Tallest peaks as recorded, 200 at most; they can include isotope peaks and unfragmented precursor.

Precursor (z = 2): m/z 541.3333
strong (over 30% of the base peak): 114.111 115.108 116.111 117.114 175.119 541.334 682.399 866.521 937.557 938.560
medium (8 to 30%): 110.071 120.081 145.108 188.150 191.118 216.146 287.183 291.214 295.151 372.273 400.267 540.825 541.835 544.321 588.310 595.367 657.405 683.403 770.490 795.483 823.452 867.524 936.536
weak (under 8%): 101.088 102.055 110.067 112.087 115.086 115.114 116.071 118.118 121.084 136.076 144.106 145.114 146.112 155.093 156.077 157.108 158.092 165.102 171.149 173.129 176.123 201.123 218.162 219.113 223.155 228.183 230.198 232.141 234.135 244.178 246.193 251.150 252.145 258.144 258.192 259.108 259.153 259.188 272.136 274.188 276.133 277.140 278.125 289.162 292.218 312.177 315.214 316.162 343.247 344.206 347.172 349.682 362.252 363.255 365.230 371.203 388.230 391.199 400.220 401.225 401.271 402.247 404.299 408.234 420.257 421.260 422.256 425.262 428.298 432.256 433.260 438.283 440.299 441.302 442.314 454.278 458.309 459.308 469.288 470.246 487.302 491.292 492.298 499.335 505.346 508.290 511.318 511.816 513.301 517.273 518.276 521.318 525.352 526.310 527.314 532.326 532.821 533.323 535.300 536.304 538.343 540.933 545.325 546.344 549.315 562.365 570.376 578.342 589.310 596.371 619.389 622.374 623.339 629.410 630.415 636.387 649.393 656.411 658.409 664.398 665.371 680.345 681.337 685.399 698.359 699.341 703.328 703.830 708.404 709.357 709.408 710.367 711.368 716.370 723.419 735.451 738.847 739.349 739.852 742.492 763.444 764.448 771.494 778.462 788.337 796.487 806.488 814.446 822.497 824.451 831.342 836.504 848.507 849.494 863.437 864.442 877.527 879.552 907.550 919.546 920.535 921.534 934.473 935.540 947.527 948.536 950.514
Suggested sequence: (itraq4)-AALSGLLHR - 0.99
Chemical formula: C45[13C]3H84N15[15N]O12 | Precursor error: -0.5 ppm | Share of listed intensity explained: 61% | Precursor neutral mass: 1080.652 Da | Order not fixed by the main ion series: none
Labelled peaks: 110.07 = imm H | 112.09 = imm R-NH3 | 114.11 = reporter | 115.11 = reporter | 115.11 = reporter | 116.11 = reporter | 117.11 = reporter | 118.12 = reporter M+1 | 145.11 = cleaved tag | 146.11 = cleaved tag M+1 | 157.11 = y1-H2O | 158.09 = y1-NH3 | 173.13 = internal LS-CO | 175.12 = y1 | 176.12 = y1 M+1 | 188.15 = a1 | 201.12 = internal LS | 216.15 = b1 | 223.16 = internal LH-CO | 251.15 = internal LH | 258.14 = internal LSG | 259.19 = a2 | 287.18 = b2 | 295.15 = y2-NH3 | 312.18 = y2 | 372.27 = a3 | 400.27 = b3 | 401.27 = b3 M+1 | 408.23 = y3-NH3 | 425.26 = y3 | 454.28 = b8++ | 459.31 = a4 | 469.29 = b4-H2O | 487.30 = b4 | 521.32 = y4-NH3 | 526.31 = b5-H2O | 527.31 = b5-H2O M+1 | 532.33 = prec-H2O++ | 532.82 = prec-NH3++ | 533.32 = prec-NH3++ M+1 | 538.34 = y4 | 541.33 = prec++ | 541.84 = prec++ M+1 | 544.32 = b5 | 545.33 = b5 M+1 | 578.34 = y5-NH3 | 595.37 = y5 | 596.37 = y5 M+1 | 629.41 = a6 | 630.42 = a6 M+1 | 657.41 = b6 | 658.41 = b6 M+1 | 665.37 = y6-NH3 | 682.40 = y6 | 683.40 = y6 M+1 | 742.49 = a7 | 770.49 = b7 | 771.49 = b7 M+1 | 778.46 = y7-NH3 | 795.48 = y7 | 796.49 = y7 M+1 | 848.51 = y8-H2O | 849.49 = y8-NH3 | 866.52 = y8 | 867.52 = y8 M+1 | 879.55 = a8 | 907.55 = b8

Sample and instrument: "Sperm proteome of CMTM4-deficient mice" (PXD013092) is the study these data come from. The sample comes from Mus musculus. Recorded for this sample: material: sperm; itraq mix: Cmtm4 knockout and wild type. The protease here was trypsin. The spectra were recorded on Q Exactive.